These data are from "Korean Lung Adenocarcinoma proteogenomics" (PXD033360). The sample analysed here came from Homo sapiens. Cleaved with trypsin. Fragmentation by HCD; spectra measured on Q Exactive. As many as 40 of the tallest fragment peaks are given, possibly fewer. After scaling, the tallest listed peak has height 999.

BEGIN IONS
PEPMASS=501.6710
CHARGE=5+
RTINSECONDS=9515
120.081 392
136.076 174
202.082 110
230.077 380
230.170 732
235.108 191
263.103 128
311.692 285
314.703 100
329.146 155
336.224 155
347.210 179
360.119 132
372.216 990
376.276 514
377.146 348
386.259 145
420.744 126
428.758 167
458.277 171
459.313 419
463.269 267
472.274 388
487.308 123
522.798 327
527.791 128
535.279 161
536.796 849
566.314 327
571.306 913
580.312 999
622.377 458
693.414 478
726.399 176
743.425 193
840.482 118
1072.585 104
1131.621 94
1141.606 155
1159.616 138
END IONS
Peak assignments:
120.081: Imm-F
136.076: Imm-Y
202.082: int(ND-28)
230.077: int(ND)
230.170: whole tag
235.108: int(AY)
263.103: int(DF)
314.703: b_3(2+)
329.146: int(VND)
372.216: b_4(2+)
376.276: y_1
377.146: int(NDF)
428.758: b_5(2+)
459.313: y_2-64
463.269: b_6-18(2+)
472.274: b_6(2+)
527.791: b_7-18(2+)
536.796: b_7(2+)
571.306: b_8-18(2+)
580.312: b_8(2+)
622.377: y_3-64
693.414: y_4-64
726.399: b_4-17
743.425: b_4
840.482: y_5-64
1072.585: b_7
1131.621: a_8
1141.606: b_8-18
1159.616: b_8
ID: [TMT6plex]-RLEDLSESIVNDFAYM[Oxidation]K[TMT6plex]
How sure: good
Modifications: a TMT 6/10/11-plex tag on the N-terminus, oxidation on M16 and a TMT 6/10/11-plex tag on K17
Elemental formula: C105[13C]8H180N24[15N]2O35S
Calculated monoisotopic mass: 2503.3034 Da
Mass error: +6.1 ppm
Explained intensity: 83%
Backbone bonds with an ion: 7 of 16
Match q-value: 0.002
Observed mass: 2503.319 Da
Order taken from the database: R1-E3, I9-M16